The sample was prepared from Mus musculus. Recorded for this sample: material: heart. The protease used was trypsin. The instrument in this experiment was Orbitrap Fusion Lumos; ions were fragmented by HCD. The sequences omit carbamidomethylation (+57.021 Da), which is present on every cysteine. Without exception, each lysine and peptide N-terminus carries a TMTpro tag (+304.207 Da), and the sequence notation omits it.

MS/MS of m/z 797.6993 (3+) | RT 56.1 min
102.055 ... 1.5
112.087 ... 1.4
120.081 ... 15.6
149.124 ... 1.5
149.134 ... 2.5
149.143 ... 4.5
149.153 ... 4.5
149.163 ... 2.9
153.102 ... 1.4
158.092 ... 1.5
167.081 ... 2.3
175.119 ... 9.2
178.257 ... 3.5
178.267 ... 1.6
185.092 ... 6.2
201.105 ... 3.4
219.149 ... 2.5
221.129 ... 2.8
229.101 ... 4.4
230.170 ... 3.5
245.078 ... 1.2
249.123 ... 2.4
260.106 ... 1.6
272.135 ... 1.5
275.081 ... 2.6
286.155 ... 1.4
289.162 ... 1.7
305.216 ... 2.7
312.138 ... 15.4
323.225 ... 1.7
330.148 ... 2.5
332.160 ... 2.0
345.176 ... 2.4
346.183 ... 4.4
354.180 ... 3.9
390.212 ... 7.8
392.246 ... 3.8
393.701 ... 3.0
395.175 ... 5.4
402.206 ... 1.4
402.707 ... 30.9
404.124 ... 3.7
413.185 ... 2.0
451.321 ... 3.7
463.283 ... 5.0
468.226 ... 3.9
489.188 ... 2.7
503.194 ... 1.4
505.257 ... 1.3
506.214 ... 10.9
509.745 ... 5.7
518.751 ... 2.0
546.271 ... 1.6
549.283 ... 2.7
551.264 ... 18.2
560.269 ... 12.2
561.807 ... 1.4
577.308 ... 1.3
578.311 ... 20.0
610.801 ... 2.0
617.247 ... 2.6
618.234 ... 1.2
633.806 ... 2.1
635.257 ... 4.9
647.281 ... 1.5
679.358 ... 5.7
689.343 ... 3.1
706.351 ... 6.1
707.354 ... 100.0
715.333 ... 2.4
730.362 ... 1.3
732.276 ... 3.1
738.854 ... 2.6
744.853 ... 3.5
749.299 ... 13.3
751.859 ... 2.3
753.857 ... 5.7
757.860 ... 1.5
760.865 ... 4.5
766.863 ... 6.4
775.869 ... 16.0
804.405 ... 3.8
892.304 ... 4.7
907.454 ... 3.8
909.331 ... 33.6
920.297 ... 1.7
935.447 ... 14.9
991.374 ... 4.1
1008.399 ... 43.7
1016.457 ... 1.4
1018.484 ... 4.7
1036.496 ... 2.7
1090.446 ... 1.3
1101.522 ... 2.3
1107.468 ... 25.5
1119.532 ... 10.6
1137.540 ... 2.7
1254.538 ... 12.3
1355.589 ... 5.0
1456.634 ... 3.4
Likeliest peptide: SADEPMTTFVVCNECGNR, 99%
Mods: only the fixed ones
Chemical formula: C91[13C]7H156N26[15N]2O35S3
Monoisotopic mass: 2390.0626 Da
Backbone bonds with an ion: 17 of 17
Measured neutral mass: 2390.076 Da
Ion assignments:
- 707.354: b4
- 1008.399: y8
- 909.331: y7
- 1107.468: y9
- 578.311: b3
- 120.081: F immonium
- 312.138: int PMT-18
- 935.447: b6
- 749.299: y6
- 1254.538: y10
- 506.214: y4
- 1119.532: b8-18
- 175.119: y1
- 679.358: a4
- 463.283: b2
- 1355.589: y11
- 635.257: y5
- 892.304: y7-17
- 1018.484: b7-18
- 346.183: y3
- 229.101: int PM
- 991.374: y8-17
- 804.405: b5
- 392.246: b1
- 907.454: a6
- 404.124: int CNE
- 201.105: int PM-28
- 1456.634: y12
- 732.276: y6-17
- 689.343: b4-18
- 221.129: int TF-28
- 305.216: whole tag
- 489.188: y4-17
- 1036.496: b7
- 1137.540: b8
- 275.081: int CN
- 617.247: y5-18
- 330.148: int PMT
- 249.123: int TF
- 289.162: y2
- 260.106: int VC
- 272.135: y2-17
- 158.092: y1-17
- 102.055: E immonium
- 112.087: R-17 immonium
- 503.194: int VCNE
- 1090.446: y9-17
- 245.078: int DE
- 618.234: y5-17